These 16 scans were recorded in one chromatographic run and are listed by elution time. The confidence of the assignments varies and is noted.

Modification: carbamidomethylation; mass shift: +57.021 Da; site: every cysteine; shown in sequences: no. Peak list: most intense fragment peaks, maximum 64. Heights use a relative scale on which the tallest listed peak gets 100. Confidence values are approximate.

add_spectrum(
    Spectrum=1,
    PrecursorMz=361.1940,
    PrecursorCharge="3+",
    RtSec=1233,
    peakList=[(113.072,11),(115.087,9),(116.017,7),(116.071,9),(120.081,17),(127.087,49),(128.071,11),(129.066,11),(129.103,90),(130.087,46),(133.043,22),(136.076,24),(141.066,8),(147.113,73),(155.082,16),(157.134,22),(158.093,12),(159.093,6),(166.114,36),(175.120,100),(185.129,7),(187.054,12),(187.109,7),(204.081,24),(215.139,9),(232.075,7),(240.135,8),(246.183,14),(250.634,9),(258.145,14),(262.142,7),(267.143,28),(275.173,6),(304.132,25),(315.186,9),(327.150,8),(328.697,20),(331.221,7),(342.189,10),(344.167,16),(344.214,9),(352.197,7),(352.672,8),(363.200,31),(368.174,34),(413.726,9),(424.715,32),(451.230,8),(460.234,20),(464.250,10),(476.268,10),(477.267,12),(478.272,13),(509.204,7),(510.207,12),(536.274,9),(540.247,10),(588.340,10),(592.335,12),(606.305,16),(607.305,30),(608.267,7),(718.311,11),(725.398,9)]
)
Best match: GPTTHEAIQK [almost certain]
Mods: none | Explained intensity: 33% | Residues the ladder does not order: E6-I8
Peak assignments: 129.10 -> y1-H2O, 147.11 -> y1, 127.09 -> a2, 130.09 -> y1-NH3, 363.20 -> y6^2, 155.08 -> b2, 258.15 -> y2-NH3, 342.19 -> y9^3, 464.25 -> y8^2, 588.34 -> y5, 725.40 -> y6, 413.73 -> y7^2, 451.23 -> int HEAI, 275.17 -> y2

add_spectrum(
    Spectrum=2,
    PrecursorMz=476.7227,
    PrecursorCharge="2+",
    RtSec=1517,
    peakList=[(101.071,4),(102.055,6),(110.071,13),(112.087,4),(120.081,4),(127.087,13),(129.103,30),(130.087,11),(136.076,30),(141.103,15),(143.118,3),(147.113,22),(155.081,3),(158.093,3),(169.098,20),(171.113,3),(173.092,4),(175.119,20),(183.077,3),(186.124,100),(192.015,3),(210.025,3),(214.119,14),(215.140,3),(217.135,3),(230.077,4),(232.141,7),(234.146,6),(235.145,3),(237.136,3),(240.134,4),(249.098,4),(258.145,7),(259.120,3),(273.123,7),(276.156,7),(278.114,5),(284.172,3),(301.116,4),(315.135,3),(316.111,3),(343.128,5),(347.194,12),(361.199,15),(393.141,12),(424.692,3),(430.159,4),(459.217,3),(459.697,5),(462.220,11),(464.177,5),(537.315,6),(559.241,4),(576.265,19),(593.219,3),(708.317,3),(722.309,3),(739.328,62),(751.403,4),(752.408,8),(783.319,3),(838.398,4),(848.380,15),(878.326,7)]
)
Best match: NVYNDAEK [almost certain]
Mods: none | Explained intensity: 60% | Residues the ladder does not order: none
Peak assignments: 186.12 -> a2, 739.33 -> y6, 136.08 -> imm Y, 129.10 -> y1-H2O, 147.11 -> y1, 576.27 -> y5, 214.12 -> b2, 347.19 -> y3, 393.14 -> int YND, 462.22 -> y4, 130.09 -> y1-NH3, 258.15 -> y2-H2O, 276.16 -> y2, 102.06 -> imm E, 464.18 -> int YNDA, 278.11 -> int YN, 838.40 -> y7, 301.12 -> int NDA, 559.24 -> y5-NH3, 430.16 -> int NDAE, 230.08 -> int ND

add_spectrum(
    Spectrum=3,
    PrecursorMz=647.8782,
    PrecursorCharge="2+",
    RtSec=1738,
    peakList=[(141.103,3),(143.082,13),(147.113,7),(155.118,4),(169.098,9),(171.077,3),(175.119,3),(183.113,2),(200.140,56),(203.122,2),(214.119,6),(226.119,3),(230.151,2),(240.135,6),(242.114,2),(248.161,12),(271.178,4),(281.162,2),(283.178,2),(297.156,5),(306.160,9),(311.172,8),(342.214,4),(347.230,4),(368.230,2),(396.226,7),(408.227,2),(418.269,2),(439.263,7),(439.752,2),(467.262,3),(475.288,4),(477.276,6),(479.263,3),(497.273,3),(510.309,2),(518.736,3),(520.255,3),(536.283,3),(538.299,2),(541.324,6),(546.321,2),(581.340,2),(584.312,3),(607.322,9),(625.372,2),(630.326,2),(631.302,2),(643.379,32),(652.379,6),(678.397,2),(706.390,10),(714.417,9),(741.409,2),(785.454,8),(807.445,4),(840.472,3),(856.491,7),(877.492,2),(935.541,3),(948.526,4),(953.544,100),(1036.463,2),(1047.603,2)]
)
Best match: AAAKPAAAPAGAVTK [almost certain]
Mods: none | Explained intensity: 81% | Residues the ladder does not order: none
Peak assignments: 953.54 -> y11, 200.14 -> int AK, 643.38 -> y7, 143.08 -> b2, 248.16 -> y2, 714.42 -> y8, 169.10 -> int PA, 311.17 -> int PAAA, 785.45 -> y9, 856.49 -> y10, 147.11 -> y1, 396.23 -> int PAGAV, 439.26 -> b5, 214.12 -> b3, 477.28 -> y11^2, 240.14 -> int PAA, 541.32 -> y12^2, 652.38 -> b8, 297.16 -> int APAG, 475.29 -> y5, 948.53 -> b12, 271.18 -> int AAK, 342.21 -> b4, 347.23 -> y3, 935.54 -> y11-H2O, 479.26 -> int PAAAPA, 141.10 -> int PA-CO, 226.12 -> int PAG, 497.27 -> int PAGAVT, 510.31 -> b6, 368.23 -> int AAKP, 230.15 -> y2-H2O, 1047.60 -> b13, 625.37 -> y7-H2O, 581.34 -> b7, 877.49 -> b11, 418.27 -> y4, 408.23 -> int PAAAP, 546.32 -> y6

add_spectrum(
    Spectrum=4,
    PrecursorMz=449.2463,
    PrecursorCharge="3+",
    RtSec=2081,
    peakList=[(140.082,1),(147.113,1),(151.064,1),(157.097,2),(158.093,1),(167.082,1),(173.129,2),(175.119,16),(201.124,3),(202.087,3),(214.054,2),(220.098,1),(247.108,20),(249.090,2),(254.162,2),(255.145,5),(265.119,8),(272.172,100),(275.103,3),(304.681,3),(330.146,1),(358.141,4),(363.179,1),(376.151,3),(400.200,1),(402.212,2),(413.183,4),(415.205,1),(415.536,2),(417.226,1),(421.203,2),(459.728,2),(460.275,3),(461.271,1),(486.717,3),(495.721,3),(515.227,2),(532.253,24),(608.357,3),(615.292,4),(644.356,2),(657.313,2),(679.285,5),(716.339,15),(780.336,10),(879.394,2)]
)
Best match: VGPPSTGAAPAGHVK [about even]
Peak assignments: 608.36 -> y6, 304.68 -> y6^2, 157.10 -> b2, 147.11 -> y1

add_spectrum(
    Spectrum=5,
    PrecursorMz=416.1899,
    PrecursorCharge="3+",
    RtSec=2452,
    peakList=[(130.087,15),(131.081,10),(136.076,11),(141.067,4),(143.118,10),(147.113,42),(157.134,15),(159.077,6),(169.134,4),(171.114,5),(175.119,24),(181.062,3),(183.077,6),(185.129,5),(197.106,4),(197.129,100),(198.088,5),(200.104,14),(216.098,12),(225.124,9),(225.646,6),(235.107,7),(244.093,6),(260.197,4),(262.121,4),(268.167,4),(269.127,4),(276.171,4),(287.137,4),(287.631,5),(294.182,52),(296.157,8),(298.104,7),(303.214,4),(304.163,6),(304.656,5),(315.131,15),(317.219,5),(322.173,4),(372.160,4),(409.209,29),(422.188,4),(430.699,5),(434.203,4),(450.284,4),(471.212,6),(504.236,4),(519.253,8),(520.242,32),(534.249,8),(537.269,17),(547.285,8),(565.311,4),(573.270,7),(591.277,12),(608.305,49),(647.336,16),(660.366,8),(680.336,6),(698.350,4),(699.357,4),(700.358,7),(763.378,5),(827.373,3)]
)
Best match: GTFNM[+15.9949]DDFKR [highly likely]
Mods: oxidation on M5 | Explained intensity: 12% | Residues the ladder does not order: G1-T2
Peak assignments: 175.12 -> y1, 131.08 -> a2, 680.34 -> y5, 159.08 -> b2, 471.21 -> y7^2, 225.65 -> y3^2, 763.38 -> y6-CH4SO, 565.31 -> y4, 303.21 -> y2, 141.07 -> b2-H2O, 450.28 -> y3, 827.37 -> y6

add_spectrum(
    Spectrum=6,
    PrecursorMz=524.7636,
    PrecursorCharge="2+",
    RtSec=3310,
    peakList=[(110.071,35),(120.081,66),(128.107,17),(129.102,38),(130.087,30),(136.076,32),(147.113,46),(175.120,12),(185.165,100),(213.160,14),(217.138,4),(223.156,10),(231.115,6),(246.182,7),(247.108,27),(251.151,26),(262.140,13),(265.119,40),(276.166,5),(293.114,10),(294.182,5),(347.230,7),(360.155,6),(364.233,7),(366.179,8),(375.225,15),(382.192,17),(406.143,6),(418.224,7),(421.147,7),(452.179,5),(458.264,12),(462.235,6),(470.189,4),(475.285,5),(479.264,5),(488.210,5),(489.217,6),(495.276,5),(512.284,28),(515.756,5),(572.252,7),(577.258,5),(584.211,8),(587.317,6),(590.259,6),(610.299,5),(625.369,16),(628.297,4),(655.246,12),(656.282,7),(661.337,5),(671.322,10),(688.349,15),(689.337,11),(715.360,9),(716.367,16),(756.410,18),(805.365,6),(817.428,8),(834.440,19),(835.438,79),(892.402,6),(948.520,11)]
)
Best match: EYMLHLDK [almost certain]
Mods: none | Explained intensity: 38% | Residues the ladder does not order: E1-Y2
Peak assignments: 147.11 -> y1, 265.12 -> a2, 129.10 -> y1-H2O, 110.07 -> imm H, 136.08 -> imm Y, 130.09 -> y1-NH3, 512.28 -> y4, 756.41 -> y6, 382.19 -> int MLH, 625.37 -> y5, 375.23 -> y3, 262.14 -> y2, 293.11 -> b2, 366.18 -> int HLD, 656.28 -> b5-H2O, 364.23 -> int LHL, 406.14 -> b3-H2O, 515.76 -> precursor-H2O^2, 495.28 -> int MLHL, 479.26 -> int LHLD

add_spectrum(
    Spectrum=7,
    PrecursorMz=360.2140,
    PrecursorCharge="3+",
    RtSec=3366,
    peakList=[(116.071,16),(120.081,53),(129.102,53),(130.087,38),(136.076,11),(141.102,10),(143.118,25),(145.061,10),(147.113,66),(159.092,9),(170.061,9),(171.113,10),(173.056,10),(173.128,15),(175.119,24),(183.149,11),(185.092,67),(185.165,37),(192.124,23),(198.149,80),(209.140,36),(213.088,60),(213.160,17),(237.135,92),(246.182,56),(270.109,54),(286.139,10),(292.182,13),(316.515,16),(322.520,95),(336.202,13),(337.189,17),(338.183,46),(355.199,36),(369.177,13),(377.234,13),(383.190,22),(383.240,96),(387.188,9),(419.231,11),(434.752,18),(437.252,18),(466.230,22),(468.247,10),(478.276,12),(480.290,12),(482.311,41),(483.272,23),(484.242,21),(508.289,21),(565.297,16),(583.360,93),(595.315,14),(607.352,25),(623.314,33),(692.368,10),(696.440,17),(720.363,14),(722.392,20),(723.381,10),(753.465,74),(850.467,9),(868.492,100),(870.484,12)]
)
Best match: IPDGLTVHVK [almost certain]
Mods: none | Explained intensity: 55% | Residues the ladder does not order: none
Peak assignments: 868.49 -> y8, 383.24 -> y3, 322.52 -> y9^3, 583.36 -> y5, 753.47 -> y7, 147.11 -> y1, 246.18 -> y2, 270.11 -> int PDG, 129.10 -> y1-H2O, 338.18 -> int TVH, 482.31 -> y4, 130.09 -> y1-NH3, 355.20 -> a4, 192.12 -> y3^2, 483.27 -> y9^2, 383.19 -> b4, 484.24 -> int PDGLT, 434.75 -> y8^2, 437.25 -> int TVHV, 696.44 -> y6, 377.23 -> y7^2, 336.20 -> int VHV, 292.18 -> y5^2, 183.15 -> a2, 286.14 -> int DGL, 850.47 -> y8-H2O, 387.19 -> int DGLT

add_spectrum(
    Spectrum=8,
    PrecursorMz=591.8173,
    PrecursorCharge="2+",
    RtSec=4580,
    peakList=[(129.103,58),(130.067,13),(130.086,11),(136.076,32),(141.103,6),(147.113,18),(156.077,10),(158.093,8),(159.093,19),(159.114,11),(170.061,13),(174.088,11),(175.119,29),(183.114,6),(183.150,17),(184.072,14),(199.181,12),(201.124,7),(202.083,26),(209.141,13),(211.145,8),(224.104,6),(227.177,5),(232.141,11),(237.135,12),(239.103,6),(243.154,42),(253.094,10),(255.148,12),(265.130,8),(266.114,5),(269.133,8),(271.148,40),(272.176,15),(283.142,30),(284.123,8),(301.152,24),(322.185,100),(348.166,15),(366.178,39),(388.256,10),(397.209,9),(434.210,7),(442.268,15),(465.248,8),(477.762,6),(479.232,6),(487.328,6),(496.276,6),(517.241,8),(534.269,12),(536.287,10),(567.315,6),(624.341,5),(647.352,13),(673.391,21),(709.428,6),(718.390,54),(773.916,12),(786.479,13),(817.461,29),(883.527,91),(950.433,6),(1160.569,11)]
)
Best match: LDHVALPDFR [almost certain]
Mods: none | Explained intensity: 31% | Residues the ladder does not order: L1-D2, P7-D8
Peak assignments: 322.19 -> y2, 718.39 -> y6, 366.18 -> b3, 817.46 -> y7, 175.12 -> y1, 348.17 -> b3-H2O, 647.35 -> y5, 534.27 -> y4, 536.29 -> b5, 397.21 -> int ALPD, 465.25 -> b4, 158.09 -> y1-NH3, 517.24 -> y4-NH3, 201.12 -> a2, 477.76 -> y8^2
Likely co-fragmented peptide: NSVPLGEVAGLK [z=2] - 147.11 -> y1, 202.08 -> b2, 301.15 -> b3, 388.26 -> y4, 487.33 -> y5, 673.39 -> y7, 786.48 -> y8, 883.53 -> y9

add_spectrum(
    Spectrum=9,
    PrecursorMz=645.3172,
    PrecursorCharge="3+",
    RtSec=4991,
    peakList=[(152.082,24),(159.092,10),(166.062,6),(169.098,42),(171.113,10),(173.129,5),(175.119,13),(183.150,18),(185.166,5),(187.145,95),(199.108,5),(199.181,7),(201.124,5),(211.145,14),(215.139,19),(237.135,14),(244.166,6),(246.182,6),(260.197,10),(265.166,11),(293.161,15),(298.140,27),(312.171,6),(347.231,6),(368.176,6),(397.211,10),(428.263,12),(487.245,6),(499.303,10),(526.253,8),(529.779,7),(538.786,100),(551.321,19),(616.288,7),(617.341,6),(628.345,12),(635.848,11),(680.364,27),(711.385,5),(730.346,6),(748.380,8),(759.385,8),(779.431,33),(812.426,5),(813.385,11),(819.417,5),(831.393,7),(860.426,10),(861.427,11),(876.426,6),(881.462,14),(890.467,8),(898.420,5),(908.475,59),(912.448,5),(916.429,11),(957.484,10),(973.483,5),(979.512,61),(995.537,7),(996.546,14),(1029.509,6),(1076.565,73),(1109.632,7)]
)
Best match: VHMFTPFTPTM[+15.9949]EAPGVR [highly likely]
Mods: oxidation on M11 | Explained intensity: 11% | Residues the ladder does not order: V1-H2, F4-T5, P6-F7, T10-M11, P14-V16
Peak assignments: 237.14 -> b2, 175.12 -> y1, 628.35 -> y6, 428.26 -> y4, 499.30 -> y5, 860.43 -> b7, 616.29 -> b5, 487.25 -> y9^2, 876.43 -> y8, 368.18 -> b3, 812.43 -> y8-CH4SO, 973.48 -> y9, 711.39 -> y7-CH4SO

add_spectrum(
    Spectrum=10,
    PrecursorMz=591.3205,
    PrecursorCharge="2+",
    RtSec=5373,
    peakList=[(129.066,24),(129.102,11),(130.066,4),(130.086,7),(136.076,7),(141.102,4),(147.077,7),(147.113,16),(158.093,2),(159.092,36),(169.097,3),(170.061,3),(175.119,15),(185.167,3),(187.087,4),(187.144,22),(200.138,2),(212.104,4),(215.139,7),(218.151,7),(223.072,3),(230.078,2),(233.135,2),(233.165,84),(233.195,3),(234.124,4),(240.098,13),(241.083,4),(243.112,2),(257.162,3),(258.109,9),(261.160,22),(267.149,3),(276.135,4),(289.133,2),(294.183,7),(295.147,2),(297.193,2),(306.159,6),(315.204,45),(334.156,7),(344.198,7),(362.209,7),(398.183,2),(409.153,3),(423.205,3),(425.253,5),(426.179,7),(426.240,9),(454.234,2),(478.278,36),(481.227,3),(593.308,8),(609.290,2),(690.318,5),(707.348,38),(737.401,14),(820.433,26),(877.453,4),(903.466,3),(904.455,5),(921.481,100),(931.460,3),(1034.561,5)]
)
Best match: FITLNDGFVR [almost certain]
Mods: none | Explained intensity: 56% | Residues the ladder does not order: G7-V9
Peak assignments: 921.48 -> y8, 233.17 -> a2, 707.35 -> y6, 478.28 -> y4, 820.43 -> y7, 187.14 -> int IT-CO, 261.16 -> b2, 175.12 -> y1, 593.31 -> y5, 362.21 -> b3, 344.20 -> b3-H2O, 215.14 -> int IT, 690.32 -> y6-NH3, 1034.56 -> y9, 904.46 -> y8-NH3, 257.16 -> y2-NH3, 903.47 -> y8-H2O, 158.09 -> y1-NH3, 230.08 -> int ND

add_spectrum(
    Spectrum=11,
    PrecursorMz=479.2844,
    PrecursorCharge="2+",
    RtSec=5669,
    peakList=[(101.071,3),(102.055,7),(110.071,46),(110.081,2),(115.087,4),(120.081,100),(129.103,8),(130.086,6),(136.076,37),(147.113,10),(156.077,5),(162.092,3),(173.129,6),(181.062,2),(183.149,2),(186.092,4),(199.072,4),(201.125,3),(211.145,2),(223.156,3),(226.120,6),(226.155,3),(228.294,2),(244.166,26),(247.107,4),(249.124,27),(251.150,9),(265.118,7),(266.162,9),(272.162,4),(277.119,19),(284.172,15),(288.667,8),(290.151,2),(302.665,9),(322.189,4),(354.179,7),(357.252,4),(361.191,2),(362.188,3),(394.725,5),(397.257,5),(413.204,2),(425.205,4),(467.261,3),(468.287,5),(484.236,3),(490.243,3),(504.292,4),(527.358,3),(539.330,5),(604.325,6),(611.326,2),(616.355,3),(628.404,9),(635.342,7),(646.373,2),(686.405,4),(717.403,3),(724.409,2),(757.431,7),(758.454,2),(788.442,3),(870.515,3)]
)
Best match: [+42.0106]-SSLTAVIPK [highly likely]
Mods: acetylation on the N-terminus | Explained intensity: 16% | Residues the ladder does not order: S1-L3, A5-V6
Peak assignments: 244.17 -> y2, 147.11 -> y1, 628.40 -> y6, 129.10 -> y1-H2O, 102.06 -> a1, 130.09 -> y1-NH3, 199.07 -> b2-H2O, 357.25 -> y3, 527.36 -> y5, 226.16 -> y2-H2O, 484.24 -> b5-H2O, 413.20 -> b4-H2O

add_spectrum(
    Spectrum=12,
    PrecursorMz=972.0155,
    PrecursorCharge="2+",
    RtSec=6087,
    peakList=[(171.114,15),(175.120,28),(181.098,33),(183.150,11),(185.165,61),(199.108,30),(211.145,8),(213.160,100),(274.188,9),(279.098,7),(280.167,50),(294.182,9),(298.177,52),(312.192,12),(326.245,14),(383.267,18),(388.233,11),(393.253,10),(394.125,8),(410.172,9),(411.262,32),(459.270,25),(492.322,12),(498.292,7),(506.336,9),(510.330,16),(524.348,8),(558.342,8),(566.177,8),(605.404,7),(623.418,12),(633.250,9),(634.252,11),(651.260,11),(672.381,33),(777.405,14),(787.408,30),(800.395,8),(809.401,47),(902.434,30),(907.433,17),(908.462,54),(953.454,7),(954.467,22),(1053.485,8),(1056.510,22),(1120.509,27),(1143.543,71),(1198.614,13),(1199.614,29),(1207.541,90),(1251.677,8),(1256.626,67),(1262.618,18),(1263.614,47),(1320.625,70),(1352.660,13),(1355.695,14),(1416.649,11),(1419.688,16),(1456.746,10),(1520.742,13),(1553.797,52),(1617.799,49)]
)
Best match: VLLPTVLSM[+15.9949]ADDNVANVR [almost certain]
Mods: oxidation on M9 | Explained intensity: 77% | Residues the ladder does not order: V1-L2, M9-A10
Peak assignments: 213.16 -> b2, 1207.54 -> y11, 1143.54 -> y11-CH4SO, 1320.63 -> y12, 1256.63 -> y12-CH4SO, 185.17 -> a2, 298.18 -> int PTV, 1553.80 -> y15-CH4SO, 280.17 -> int PTV-H2O, 1617.80 -> y15, 809.40 -> y15^2, 672.38 -> y6, 181.10 -> int PT-H2O, 411.26 -> int LPTV, 199.11 -> int PT, 902.43 -> y8, 787.41 -> y7, 175.12 -> y1, 1120.51 -> y10, 459.27 -> y4, 1056.51 -> y10-CH4SO, 1419.69 -> y13, 171.11 -> int VA, 326.25 -> b3, 1355.70 -> y13-CH4SO, 777.41 -> y15-CH4SO^2, 1520.74 -> y14, 312.19 -> int LPT, 623.42 -> b6, 388.23 -> y3, 183.15 -> int LP-CO, 1456.75 -> y14-CH4SO, 506.34 -> b5-H2O, 274.19 -> y2, 294.18 -> int LPT-H2O, 211.15 -> int LP, 558.34 -> y5, 800.40 -> y15-H2O^2, 524.35 -> b5, 605.40 -> b6-H2O, 498.29 -> int PTVLS

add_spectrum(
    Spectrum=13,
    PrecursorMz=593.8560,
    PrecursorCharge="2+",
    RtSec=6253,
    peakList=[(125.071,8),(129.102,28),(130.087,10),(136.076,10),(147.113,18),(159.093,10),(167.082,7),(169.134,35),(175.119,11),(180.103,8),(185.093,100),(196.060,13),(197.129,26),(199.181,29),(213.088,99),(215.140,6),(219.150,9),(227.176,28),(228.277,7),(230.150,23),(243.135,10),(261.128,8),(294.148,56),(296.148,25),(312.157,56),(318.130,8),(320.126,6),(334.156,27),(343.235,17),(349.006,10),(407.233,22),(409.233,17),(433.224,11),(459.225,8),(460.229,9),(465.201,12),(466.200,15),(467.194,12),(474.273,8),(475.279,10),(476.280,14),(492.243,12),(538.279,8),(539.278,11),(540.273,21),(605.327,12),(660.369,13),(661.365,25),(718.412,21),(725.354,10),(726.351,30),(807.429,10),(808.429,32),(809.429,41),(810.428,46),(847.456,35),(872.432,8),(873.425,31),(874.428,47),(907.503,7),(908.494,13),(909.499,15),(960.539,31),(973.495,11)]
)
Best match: LLIELIESTR [highly likely]
Mods: none | Explained intensity: 13% | Residues the ladder does not order: E7-T9
Peak assignments: 847.46 -> y7, 960.54 -> y8, 199.18 -> a2, 227.18 -> b2, 718.41 -> y6, 492.24 -> y4, 605.33 -> y5, 175.12 -> y1

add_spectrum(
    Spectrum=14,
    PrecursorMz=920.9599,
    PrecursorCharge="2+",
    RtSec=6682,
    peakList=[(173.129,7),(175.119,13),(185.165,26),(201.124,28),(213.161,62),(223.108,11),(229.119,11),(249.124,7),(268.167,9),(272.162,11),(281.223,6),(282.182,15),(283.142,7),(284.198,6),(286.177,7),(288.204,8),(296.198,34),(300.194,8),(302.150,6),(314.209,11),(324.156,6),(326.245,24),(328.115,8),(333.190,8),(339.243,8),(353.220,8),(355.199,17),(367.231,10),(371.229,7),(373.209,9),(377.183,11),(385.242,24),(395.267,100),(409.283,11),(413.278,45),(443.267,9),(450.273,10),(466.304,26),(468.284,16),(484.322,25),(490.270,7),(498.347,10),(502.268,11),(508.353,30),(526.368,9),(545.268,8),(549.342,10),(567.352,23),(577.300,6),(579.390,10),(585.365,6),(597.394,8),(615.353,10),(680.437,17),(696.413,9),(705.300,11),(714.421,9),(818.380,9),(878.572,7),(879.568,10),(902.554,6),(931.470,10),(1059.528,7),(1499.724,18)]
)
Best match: DLLPDDLQLLCPDGTR [highly likely]
Mods: only the fixed ones | Explained intensity: 14% | Residues the ladder does not order: D1-L2, P4-L7, P12-D13, G14-T15
Peak assignments: 201.12 -> a2, 1499.72 -> y13, 175.12 -> y1, 229.12 -> b2, 314.21 -> a3, 705.30 -> y6, 931.47 -> y8, 818.38 -> y7, 545.27 -> y5, 333.19 -> y3, 1059.53 -> y9

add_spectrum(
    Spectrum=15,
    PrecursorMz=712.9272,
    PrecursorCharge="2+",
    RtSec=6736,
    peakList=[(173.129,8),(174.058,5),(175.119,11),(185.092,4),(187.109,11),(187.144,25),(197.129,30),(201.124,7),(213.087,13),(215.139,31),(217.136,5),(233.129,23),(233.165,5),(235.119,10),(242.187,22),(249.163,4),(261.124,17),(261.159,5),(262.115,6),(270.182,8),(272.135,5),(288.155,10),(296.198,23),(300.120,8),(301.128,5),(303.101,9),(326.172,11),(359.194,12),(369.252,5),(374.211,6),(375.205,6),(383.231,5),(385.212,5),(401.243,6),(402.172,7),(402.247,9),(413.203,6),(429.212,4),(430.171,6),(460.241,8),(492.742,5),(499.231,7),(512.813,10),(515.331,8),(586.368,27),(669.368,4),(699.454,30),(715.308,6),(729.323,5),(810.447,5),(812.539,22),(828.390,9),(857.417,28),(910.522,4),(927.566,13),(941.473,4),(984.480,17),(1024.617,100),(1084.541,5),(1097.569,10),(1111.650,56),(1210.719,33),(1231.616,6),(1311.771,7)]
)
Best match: ITVSPDIIALLNR [almost certain]
Mods: none | Explained intensity: 65% | Residues the ladder does not order: L11-N12
Peak assignments: 1024.62 -> y9, 1111.65 -> y10, 1210.72 -> y11, 215.14 -> b2, 699.45 -> y6, 197.13 -> b2-H2O, 586.37 -> y5, 187.14 -> a2, 296.20 -> b3-H2O, 812.54 -> y7, 213.09 -> int PD, 927.57 -> y8, 326.17 -> int PDI, 187.11 -> int VS, 175.12 -> y1, 512.81 -> y9^2, 288.16 -> int TVS, 402.25 -> y3, 300.12 -> int SPD, 173.13 -> int TV-CO, 515.33 -> y4, 1311.77 -> y12, 201.12 -> int TV, 401.24 -> b4, 413.20 -> int SPDI, 385.21 -> int TVSP, 383.23 -> b4-H2O, 272.14 -> y2-NH3, 910.52 -> b9, 185.09 -> int SP

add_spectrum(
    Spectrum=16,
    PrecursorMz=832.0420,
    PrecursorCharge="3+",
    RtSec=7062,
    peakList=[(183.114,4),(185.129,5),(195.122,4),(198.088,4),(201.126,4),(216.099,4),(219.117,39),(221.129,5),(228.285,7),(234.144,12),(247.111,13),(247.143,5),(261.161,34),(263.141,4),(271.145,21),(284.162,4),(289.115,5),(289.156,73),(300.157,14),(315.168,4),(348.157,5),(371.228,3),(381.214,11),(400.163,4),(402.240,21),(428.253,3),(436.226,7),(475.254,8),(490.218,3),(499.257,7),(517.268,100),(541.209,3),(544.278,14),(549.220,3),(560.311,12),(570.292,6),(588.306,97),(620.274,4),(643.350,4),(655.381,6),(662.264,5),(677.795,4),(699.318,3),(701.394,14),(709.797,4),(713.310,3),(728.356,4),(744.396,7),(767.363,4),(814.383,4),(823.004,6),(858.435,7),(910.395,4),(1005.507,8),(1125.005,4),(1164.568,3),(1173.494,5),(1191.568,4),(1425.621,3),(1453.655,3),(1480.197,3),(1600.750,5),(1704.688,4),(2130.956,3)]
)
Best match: M[+15.9949]VTFFDHFDFDAFNTVYFSK [almost certain]
Mods: oxidation on M1 | Explained intensity: 21% | Residues the ladder does not order: M1-V2, F4-H7, D9-F10, S19-K20
Peak assignments: 219.12 -> a2, 544.28 -> y4, 247.11 -> b2, 234.14 -> y2, 381.21 -> y3, 1005.51 -> y8, 858.44 -> y7, 744.40 -> y6, 348.16 -> b3, 1600.75 -> y13, 284.16 -> b3-CH4SO, 183.11 -> b2-CH4SO, 643.35 -> y5, 1191.57 -> y10, 709.80 -> b11^2, 1453.66 -> y12, 1425.62 -> b12-CH4SO

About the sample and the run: The sample was taken from Bombyx mori. Experimental condition: material: whole animal; time: pupa, day 3 post-pupation; stage: pupa. Protein digestion was performed with trypsin. Fragmentation by HCD; spectra measured on Orbitrap Exploris 480.